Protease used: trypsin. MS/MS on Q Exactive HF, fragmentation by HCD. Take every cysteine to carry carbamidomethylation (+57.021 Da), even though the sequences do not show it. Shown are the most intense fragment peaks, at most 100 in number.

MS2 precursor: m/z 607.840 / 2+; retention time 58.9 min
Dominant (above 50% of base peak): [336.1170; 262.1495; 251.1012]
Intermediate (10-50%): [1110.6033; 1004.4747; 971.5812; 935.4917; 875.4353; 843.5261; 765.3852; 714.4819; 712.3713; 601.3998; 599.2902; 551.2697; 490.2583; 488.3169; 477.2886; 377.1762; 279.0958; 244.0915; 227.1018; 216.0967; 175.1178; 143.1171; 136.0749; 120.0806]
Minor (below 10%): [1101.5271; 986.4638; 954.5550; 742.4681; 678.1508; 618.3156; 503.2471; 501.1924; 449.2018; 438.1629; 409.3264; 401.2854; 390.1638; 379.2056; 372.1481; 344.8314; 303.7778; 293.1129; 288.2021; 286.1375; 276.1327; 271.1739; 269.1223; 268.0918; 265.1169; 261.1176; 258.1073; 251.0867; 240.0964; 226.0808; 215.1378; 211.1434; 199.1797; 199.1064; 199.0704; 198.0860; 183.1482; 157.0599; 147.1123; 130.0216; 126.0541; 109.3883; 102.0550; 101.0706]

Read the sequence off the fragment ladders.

The precursor is at m/z 607.840, its charge is 2+, and its neutral mass is 1213.665 Da.

y series read C-terminus first; origin at water plus a proton (19.018):
y1 175.1178: +156.1000 = R
y2 288.2021: +113.0843 = L/I
y3 401.2854: +113.0833 = L/I
y4 488.3169: +87.0315 = S
y5 601.3998: +113.0829 = L/I
y6 714.4819: +113.0821 = L/I
y7 843.5261: +129.0442 = E
y8 971.5812: +128.0551 = Q
From the end of the y ladder to the whole peptide (MH+): 243.09 = possibly D + Q, or E + N, or G + W

b-ion series, N-terminus onward, starting at 1.007 (a proton):
b2 244.0915: +243.0842 = possibly D + Q, or E + N, or G + W
b3 372.1481: +128.0566 = Q
b4 501.1924: +129.0443 = E

Result: <gap 243.0842>QELLSLLR, incomplete where a mass is shown. Any L could be I.

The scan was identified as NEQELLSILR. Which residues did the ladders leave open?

- NE: calculated 243.086, observed 243.0842
The whole peptide comes to 1213.667 Da, against 1213.665 measured.

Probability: 0.99
Peaks accounted for: immonium Q (101.0706), immonium E (102.0550), y1 (175.1178), a2 (216.0967), b2-18 (226.0808), b2 (244.0915), y2-17 (271.1739), y2 (288.2021), b3 (372.1481), y3 (401.2854), y8-18^2+ (477.2886), y4 (488.3169), b4 (501.1924), y5 (601.3998), y6 (714.4819), y7 (843.5261), y8-17 (954.5550), y8 (971.5812)